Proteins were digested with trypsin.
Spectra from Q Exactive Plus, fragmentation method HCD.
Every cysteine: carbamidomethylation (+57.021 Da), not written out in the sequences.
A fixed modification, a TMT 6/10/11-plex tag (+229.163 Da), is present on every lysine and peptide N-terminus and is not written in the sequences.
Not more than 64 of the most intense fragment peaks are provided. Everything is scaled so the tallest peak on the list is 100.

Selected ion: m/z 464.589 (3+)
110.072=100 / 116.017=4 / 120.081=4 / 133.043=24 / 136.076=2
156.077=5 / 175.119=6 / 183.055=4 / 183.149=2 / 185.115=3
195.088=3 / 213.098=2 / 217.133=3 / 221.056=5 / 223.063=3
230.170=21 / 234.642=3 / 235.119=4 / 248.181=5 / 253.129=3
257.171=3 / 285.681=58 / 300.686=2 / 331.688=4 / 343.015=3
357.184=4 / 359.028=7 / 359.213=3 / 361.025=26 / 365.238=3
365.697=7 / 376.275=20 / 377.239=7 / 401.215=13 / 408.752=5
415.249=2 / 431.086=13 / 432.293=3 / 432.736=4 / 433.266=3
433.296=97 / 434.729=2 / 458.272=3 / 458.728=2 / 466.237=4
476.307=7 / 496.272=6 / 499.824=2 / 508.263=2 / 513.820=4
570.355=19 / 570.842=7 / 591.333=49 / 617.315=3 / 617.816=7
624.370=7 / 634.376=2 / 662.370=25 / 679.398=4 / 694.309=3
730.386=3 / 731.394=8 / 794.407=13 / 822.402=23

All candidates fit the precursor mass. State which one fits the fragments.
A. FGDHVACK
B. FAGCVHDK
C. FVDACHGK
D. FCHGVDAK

C - FVDACHGK. Totals of matched b and y ions: 3 for A, 3 for B, 14 for C and 3 for D.

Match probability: 0.99
Ions assigned:
110.07,imm H
120.08,imm F
133.04,imm C(cam)
195.09,HG internal
230.17,whole tag
285.68,y3++
357.18,y4-NH3++
365.70,y4++
376.28,y1
377.24,b1
401.22,y5++
433.30,y2
458.73,y6++
476.31,b2
508.26,y7++
570.36,y3
591.33,b3
634.38,a4
662.37,b4
730.39,y4
794.41,a5
822.40,b5